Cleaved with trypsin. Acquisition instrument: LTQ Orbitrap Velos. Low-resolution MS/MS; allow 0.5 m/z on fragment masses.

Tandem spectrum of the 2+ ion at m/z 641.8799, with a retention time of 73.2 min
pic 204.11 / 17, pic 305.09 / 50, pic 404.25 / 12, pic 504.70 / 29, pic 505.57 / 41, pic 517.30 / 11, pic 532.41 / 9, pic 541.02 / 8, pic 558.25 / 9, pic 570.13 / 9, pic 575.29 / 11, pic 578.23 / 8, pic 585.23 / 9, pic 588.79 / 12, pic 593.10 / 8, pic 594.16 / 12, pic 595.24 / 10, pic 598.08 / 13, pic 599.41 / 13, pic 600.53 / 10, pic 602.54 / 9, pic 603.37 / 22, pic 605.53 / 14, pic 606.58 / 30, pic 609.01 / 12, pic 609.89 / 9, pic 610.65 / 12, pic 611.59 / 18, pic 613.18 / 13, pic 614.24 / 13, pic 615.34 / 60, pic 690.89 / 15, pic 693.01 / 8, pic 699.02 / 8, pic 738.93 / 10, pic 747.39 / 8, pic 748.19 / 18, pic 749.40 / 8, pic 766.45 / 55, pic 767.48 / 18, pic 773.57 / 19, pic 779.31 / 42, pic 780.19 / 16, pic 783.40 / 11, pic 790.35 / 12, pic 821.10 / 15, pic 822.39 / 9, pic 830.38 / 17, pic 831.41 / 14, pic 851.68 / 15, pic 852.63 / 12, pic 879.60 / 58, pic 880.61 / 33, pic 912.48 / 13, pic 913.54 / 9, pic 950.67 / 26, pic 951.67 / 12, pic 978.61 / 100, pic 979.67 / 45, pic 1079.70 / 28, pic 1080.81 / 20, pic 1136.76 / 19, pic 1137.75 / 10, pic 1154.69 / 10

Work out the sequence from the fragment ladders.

The precursor is at m/z 641.8799, its charge is 2+, and its neutral mass is 1281.745 Da.

y series read C-terminus first; origin at water plus a proton (19.018):
y2 204.11: +185.09 = tentatively A + N, or G + K/Q, order unknown
y3 305.09: +100.98 = T
y4 404.25: +99.16 = V
y5 517.30: +113.05 = L/I
y7 767.48: +250.18 = tentatively H + L/I, or S + Y, order unknown
Between the last y ion and the whole peptide (MH+): 515.27 = residues left unassigned

The b-ion series, read from the N-terminus, with a start of 1.007 (one proton):
b(n) 603.37: +602.36 = residues left unassigned
b(n) 766.45: +163.08 = Y
b(n) 879.60: +113.15 = L/I
b(n) 978.61: +99.01 = V
b(n) 1079.70: +101.09 = T
b(n) 1136.76: +57.06 = G
MH+ minus water minus the last b ion: 127.98 = K/Q

Between the cleavages of b 603.37 and y 767.48, by the precursor mass: 87.09 = S

These steps get as far as [515.27]SYLVTG(K/Q), leaving the gaps open. L stands for leucine or isoleucine, which have the same mass.

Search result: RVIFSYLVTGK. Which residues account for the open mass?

Gap 515.27 -> RVIF (515.322)
Total: 1281.745 Da calculated, 1281.745 Da from the precursor.

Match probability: 99%
Peak labels:
m/z 978.61: b8
m/z 879.60: b7
m/z 766.45: b6
m/z 305.09: y3
m/z 979.67: b8 13C
m/z 505.57: y9-H2O++
m/z 880.61: b7 13C
m/z 1079.70: b9
m/z 603.37: b5
m/z 1080.81: b9 13C
m/z 1136.76: b10
m/z 767.48: y7
m/z 204.11: y2
m/z 404.25: y4
m/z 517.30: y5
m/z 1137.75: b10 13C